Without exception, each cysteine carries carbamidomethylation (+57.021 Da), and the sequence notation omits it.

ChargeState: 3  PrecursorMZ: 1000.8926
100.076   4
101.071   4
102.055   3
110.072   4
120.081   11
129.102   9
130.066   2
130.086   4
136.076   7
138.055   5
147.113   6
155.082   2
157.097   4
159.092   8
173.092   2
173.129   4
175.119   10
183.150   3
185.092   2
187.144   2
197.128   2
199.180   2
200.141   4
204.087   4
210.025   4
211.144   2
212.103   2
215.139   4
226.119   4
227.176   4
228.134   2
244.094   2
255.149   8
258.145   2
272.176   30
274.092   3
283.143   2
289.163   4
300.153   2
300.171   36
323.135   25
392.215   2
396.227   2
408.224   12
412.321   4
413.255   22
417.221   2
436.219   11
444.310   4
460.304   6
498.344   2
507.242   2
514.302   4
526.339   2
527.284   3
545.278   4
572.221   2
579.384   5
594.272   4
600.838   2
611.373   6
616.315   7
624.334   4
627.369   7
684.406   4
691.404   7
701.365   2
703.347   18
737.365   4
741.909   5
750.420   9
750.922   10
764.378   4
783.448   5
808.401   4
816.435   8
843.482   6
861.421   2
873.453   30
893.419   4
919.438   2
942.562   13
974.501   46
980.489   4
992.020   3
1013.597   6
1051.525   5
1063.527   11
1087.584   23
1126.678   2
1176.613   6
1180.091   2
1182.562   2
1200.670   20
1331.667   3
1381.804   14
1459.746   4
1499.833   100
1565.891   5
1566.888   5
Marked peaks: 1499.833 [y13+] | 974.501 [y9+] | 300.171 [int. WL] | 272.176 [int. WL-CO] | 873.453 [y8+] | 1087.584 [y10+] | 413.255 [int. WLL] | 1200.670 [y11+] | 703.347 [y6+] | 750.922 [y13++ 13C] | 175.119 [y1+] | 750.420 [y13++] | 159.092 [immonium W] | 816.435 [y7+] | 616.315 [y5+] | 136.076 [immonium Y] | 741.909 [y13-NH3++] | 215.139 [int. LT] | 545.278 [y4+] | 227.176 [int. II] | 200.141 [int. AK] | 101.071 [immonium Q] | 289.163 [y2+] | 228.134 [int. IN] | 197.128 [int. LT-H2O] | 526.339 [int. WLLL] | 417.221 [y3+] | 199.180 [int. II-CO] | 600.838 [y11++] | 187.144 [int. LT-CO] | 258.145 [int. GIS]
Candidates:
#1 [Acetyl]-QIINYRTDAKQKWLLLTGISAQQNR (0.90)
Chemical formula: C133H218N40O39
Precursor error: +8.5 ppm
Bond coverage: 12 of 24
Protein's organism: Homo sapiens
Precursor neutral mass: 2999.656 Da

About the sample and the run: The sample under study is from Homo sapiens. Experimental condition: material: kidney tissue; method: LC-MS/MS, Q Exactive HF. Spectra were acquired by HCD fragmentation.